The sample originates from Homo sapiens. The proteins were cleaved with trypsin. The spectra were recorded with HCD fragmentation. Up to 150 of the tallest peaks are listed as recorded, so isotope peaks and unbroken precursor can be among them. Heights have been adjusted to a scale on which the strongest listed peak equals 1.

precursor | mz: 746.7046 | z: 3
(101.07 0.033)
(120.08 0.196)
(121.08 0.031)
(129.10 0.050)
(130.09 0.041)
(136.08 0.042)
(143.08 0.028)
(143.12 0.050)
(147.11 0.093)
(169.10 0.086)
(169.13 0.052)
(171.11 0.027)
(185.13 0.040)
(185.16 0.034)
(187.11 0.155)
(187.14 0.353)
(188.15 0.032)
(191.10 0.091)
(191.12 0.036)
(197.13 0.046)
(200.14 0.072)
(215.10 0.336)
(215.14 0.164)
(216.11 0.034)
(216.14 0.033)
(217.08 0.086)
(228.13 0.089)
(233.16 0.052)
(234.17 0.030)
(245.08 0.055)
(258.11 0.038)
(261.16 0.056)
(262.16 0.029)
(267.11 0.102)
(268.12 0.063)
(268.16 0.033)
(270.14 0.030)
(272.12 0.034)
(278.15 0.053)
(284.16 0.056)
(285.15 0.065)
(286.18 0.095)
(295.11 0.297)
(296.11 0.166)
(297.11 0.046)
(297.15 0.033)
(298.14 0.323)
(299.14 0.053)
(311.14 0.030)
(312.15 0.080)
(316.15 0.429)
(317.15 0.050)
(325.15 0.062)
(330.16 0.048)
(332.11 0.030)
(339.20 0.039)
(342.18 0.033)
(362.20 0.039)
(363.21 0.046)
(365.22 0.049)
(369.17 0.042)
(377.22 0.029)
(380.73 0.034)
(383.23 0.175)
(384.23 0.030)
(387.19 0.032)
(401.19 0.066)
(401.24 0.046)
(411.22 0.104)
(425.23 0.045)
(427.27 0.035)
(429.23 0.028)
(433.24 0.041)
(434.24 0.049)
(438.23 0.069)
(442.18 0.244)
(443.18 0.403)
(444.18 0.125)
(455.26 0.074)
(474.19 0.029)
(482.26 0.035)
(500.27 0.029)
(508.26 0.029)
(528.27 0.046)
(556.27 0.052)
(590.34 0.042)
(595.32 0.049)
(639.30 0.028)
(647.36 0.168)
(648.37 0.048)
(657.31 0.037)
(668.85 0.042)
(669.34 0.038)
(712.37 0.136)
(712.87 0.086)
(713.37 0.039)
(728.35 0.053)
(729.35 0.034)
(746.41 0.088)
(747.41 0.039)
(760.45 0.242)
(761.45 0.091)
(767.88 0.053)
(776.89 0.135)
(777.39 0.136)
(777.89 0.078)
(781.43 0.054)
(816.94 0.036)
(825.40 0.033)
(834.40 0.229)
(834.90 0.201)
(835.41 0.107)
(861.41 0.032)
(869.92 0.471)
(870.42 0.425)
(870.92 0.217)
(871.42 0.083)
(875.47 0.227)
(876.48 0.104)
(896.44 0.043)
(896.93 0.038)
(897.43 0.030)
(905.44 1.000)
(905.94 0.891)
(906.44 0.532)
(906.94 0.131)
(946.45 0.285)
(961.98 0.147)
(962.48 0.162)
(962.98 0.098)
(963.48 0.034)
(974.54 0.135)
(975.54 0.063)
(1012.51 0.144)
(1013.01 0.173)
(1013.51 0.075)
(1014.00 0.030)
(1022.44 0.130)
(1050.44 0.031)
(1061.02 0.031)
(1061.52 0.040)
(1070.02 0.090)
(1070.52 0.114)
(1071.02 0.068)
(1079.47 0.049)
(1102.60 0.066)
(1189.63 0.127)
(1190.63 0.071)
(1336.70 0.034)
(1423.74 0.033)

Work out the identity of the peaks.
147.11 y1
278.15 y2
377.22 y3
590.34 y5
647.36 y6
760.45 y7
380.73 y7(2+)
875.47 y8
974.54 y9
1102.60 y10
1189.63 y11
595.32 y11(2+)
1336.70 y12
668.85 y12(2+)
1423.74 y13
712.37 y13(2+)
776.89 y14(2+)
834.40 y15(2+)
869.92 y16(2+)
905.44 y17(2+)
961.98 y18(2+)
1012.51 y19(2+)
1070.02 y20(2+)
215.10 b2
316.15 b3
429.23 b4
500.27 b5
129.10 y1-H2O
130.09 y1-NH3
767.88 y14-H2O(2+)
825.40 y15-H2O(2+)
861.41 y16-NH3(2+)
896.44 y17-H2O(2+)
1061.02 y20-H2O(2+)
298.14 b3-H2O
411.22 b4-H2O
482.26 b5-H2O
187.11 a2
401.24 a4
143.08 int(AA)
143.12 int(LG-CO)
171.11 int(LG)
185.13 int(IA)
187.14 int(TI-CO)
197.13 int(TI-H2O)
200.14 int(QV-CO)
215.14 int(TI)
217.08 int(DT)
228.13 int(QV)
245.08 int(DE)
258.11 int(AAD)
268.16 int(TIA-H2O)
286.18 int(TIA)
312.15 int(DTI-H2O)
330.16 int(DTI)
332.11 int(DES)
384.23 int(LGGR)
101.07 Q immonium
120.08 F immonium
121.08 F immonium+i
188.15 int(TI-CO)+i
216.11 b2+i
216.14 int(TI)+i
299.14 b3-H2O+i
317.15 b3+i
648.37 y6+i
712.87 y13(2+)+i
713.37 y13(2+)+2i
761.45 y7+i
777.39 y14(2+)+i
777.89 y14(2+)+2i
834.90 y15(2+)+i
835.41 y15(2+)+2i
870.42 y16(2+)+i
870.92 y16(2+)+2i
871.42 y16(2+)+3i
876.48 y8+i
905.94 y17(2+)+i
906.44 y17(2+)+2i
906.94 y17(2+)+3i
962.48 y18(2+)+i
962.98 y18(2+)+2i
963.48 y18(2+)+3i
975.54 y9+i
1013.01 y19(2+)+i
1013.51 y19(2+)+2i
1061.52 y20-H2O(2+)+i
1070.52 y20(2+)+i
1071.02 y20(2+)+2i
1190.63 y11+i

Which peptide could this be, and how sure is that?
* VDTIAADESFSQVDLGGRVMK [0.99]

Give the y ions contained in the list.
y1, y2, y3, y5, y6, y7, y8, y9, y10, y11, y12, y13, y14, y15, y16, y17, y18, y19 and y20.